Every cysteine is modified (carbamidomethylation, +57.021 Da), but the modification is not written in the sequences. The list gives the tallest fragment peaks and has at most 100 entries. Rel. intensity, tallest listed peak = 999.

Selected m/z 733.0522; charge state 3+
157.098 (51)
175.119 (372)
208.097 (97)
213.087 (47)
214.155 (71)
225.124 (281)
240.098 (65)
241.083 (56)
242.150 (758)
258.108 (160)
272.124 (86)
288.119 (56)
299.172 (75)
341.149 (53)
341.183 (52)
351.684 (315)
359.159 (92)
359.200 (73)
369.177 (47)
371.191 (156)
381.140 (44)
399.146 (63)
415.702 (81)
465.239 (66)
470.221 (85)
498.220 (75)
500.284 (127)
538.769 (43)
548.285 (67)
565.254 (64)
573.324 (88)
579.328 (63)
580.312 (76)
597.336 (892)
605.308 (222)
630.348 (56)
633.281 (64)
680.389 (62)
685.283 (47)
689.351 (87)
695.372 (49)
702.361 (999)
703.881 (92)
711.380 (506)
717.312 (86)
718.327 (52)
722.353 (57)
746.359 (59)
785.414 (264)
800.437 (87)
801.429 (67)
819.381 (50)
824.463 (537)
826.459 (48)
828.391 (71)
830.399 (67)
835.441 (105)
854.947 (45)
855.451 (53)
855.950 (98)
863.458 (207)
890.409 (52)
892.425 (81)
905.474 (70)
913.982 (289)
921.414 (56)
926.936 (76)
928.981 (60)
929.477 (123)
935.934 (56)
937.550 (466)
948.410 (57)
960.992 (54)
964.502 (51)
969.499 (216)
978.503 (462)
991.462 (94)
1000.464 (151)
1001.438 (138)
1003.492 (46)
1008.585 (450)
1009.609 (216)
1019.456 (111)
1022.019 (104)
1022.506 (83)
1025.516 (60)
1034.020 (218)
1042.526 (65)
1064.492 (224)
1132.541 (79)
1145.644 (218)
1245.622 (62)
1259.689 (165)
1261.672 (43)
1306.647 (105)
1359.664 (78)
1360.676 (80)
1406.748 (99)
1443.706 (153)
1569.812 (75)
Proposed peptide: IQETGVYFNHAIINPPIDR
Match probability: 0.99
Close rivals: none
Molecular formula: C100H153N27O29
Calculated mass: 2196.1328 Da
Precursor error: +0.9 ppm
Backbone bonds with an ion: 15 of 18
From protein: 4-hydroxyphenylacetate 3-monooxygenase, oxygenase component (hpaB, A0A6L9JNE8)
Residues: 146-164
Measured neutral mass: 2196.135 Da
Order taken from the database: G5-V6, P16-D18
Fragment matches:
int(GV): 157.098
y1+: 175.119
a2+: 214.155
b2-NH3+: 225.124
int(QE-H2O): 240.098
b2+: 242.150
int(QE): 258.108
int(ETG): 288.119
y5++: 299.172
int(QET-H2O): 341.149
int(QET): 359.159
b3+: 371.191
int(FNHA): 470.221
y4+: 500.284
y10++: 573.324
y5-H2O+: 579.328
y5-NH3+: 580.312
y5+: 597.336
y11++: 630.348
y12-NH3++: 695.372
y12++: 703.881
y6+: 711.380
y13++: 785.414
y7+: 824.463
y15-NH3++: 854.947
y15-NH3++ M+1: 855.451
y15-NH3++ M+2: 855.950
y15++: 863.458
y16-NH3++: 905.474
y16++: 913.982
y8+: 937.550
y17-H2O++: 969.499
y17++: 978.503
y9+: 1008.585
y18-NH3++: 1034.020
y18++: 1042.526
y10+: 1145.644
y11+: 1259.689
y12+: 1406.748
y13+: 1569.812

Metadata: Species of origin: Photorhabdus laumondii. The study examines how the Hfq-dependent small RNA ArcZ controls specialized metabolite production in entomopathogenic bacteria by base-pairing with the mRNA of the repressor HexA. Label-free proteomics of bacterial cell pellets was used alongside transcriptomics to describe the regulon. Digest: trypsin. Measured on Q Exactive.